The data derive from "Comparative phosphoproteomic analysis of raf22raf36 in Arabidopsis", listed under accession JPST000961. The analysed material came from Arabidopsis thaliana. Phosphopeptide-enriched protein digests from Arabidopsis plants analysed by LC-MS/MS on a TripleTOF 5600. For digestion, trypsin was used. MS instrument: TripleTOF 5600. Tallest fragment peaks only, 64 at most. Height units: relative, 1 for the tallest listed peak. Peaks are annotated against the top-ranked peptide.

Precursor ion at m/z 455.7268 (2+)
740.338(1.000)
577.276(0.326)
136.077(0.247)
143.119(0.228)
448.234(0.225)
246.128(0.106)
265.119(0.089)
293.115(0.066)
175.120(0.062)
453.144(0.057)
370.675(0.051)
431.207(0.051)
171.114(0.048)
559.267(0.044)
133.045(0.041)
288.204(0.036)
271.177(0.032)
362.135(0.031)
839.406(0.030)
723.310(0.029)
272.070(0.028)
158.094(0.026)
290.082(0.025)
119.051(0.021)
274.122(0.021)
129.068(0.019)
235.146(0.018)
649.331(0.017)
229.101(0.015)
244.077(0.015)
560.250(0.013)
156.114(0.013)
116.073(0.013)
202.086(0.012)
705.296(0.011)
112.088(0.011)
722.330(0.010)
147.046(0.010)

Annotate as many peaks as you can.
imm R-NH3 at 112.088, imm C(cam) at 133.045, imm Y at 136.077, a(2)+ at 143.119, y(1)-NH3+ at 158.094, b(2)+ at 171.114, y(1)+ at 175.120, internal-C(cam)L-CO at 246.128, internal-YE-CO at 265.119, y(2)-NH3+ at 271.177, internal-EC(cam)-H2O at 272.070, internal-C(cam)L at 274.122, y(2)+ at 288.204, internal-EC(cam) at 290.082, internal-YE at 293.115, y(5)++ at 370.675, y(3)-NH3+ at 431.207, y(3)+ at 448.234, internal-YEC(cam) at 453.144, y(4)-H2O+ at 559.267, y(4)-NH3+ at 560.250, y(4)+ at 577.276, y(5)-H2O+ at 722.330, y(5)-NH3+ at 723.310, y(5)+ at 740.338, y(6)+ at 839.406

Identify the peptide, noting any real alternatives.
{"AVYEC(cam)LR": "99%"}